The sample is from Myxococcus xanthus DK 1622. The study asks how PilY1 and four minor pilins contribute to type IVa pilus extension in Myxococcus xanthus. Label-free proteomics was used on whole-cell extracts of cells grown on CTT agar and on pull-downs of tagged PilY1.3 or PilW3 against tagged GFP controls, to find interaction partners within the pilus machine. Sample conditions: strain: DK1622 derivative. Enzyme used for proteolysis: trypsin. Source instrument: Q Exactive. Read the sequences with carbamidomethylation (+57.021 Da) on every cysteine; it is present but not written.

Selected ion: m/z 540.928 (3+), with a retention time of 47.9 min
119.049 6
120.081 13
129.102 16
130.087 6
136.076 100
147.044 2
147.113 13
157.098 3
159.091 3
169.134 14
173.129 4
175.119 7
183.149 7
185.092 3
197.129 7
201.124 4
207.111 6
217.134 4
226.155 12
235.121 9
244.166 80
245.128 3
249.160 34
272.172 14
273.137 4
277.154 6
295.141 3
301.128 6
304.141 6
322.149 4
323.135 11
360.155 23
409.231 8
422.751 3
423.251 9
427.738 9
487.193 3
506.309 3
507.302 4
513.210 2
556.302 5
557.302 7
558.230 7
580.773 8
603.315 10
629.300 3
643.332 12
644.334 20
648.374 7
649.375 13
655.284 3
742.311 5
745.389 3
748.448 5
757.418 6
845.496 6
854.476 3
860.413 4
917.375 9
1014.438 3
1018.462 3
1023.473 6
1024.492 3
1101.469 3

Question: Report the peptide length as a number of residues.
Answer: Residues: 14.

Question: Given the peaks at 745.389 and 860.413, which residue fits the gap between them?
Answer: The distance between the peaks is 115.024, which fits the residue mass of aspartate (D), 115.027.

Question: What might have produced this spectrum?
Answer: YLSPHYDAAPFDPK (99%)

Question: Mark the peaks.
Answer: 136.076 -> imm(Y); 244.166 -> y2; 249.160 -> a2; 360.155 -> internal PFD; 129.102 -> y1-18; 147.113 -> y1; 120.081 -> imm(F); 226.155 -> y2-18; 603.315 -> y5; 235.121 -> internal PH; 580.773 -> y10^2; 130.087 -> y1-17; 301.128 -> internal HY; 277.154 -> b2; 1023.473 -> y9; 304.141 -> internal SPH-18; 860.413 -> y8; 322.149 -> internal SPH; 173.129 -> internal LS-28; 273.137 -> internal HY-28; 217.134 -> internal PF-28; 201.124 -> internal LS; 655.284 -> internal PHYDAA; 157.098 -> internal SP-28; 1018.462 -> b9; 185.092 -> internal SP; 487.193 -> internal HYDA; 245.128 -> internal PF; 629.300 -> y11^2; 745.389 -> y7; 513.210 -> internal PHYD